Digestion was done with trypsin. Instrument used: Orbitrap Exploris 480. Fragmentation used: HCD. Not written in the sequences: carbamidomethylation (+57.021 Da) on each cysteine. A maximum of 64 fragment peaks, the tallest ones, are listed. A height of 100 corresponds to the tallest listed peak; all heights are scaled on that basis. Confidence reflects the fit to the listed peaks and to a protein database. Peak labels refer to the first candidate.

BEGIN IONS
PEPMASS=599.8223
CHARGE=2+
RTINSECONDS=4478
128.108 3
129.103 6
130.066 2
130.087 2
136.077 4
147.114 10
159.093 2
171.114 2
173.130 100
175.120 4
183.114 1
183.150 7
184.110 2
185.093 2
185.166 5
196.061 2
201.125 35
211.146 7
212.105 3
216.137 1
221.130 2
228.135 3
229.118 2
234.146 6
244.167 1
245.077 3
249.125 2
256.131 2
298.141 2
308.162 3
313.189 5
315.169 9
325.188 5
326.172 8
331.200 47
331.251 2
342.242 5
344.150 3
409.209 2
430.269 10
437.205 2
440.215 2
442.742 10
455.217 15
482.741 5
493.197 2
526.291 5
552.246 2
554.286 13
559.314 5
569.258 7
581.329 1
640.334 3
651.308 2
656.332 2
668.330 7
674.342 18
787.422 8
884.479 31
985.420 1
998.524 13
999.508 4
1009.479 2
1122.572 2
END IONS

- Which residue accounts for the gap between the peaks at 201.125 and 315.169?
  That is a gap of 114.044, so it matches asparagine (N) (residue mass 114.043).

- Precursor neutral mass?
  1197.630 Da; that is (m/z − 1.00728) times 2.

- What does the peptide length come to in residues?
  Residues: 11.

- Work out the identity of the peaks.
  147.114  y_1+ +K
234.146  y_2+ +S
331.200  y_3+ +P
430.269  y_4+ +V
559.314  y_5+ +E
674.342  y_6+ +D
787.422  y_7+ +L
884.479  y_8+ +P
442.742  y_8++
998.524  y_9+ +N
201.125  b_2+ +SI
315.169  b_3+ +N
640.334  b_6+ +PLD
129.103  y_1-H2O+
130.087  y_1-NH3+
216.137  y_2-H2O+
313.189  y_3-H2O+
656.332  y_6-H2O+
183.114  b_2-H2O+
298.141  b_3-NH3+
173.130  a_2+
183.150  internal PL-CO
184.110  internal NP-CO
185.093  internal PS
211.146  internal PL
212.105  internal NP
228.135  internal IN
229.118  internal LD
245.077  internal DE
325.188  internal INP
326.172  internal PLD
344.150  internal DEV
440.215  internal NPLD
455.217  internal PLDE
554.286  internal PLDEV

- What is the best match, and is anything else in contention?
  SINPLDEVPSK [almost certain, 99%]

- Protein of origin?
  Apolipophorins (A0A8R2AHC4), residues 2733 to 2743; the same sequence is also encoded elsewhere (other genes: 2).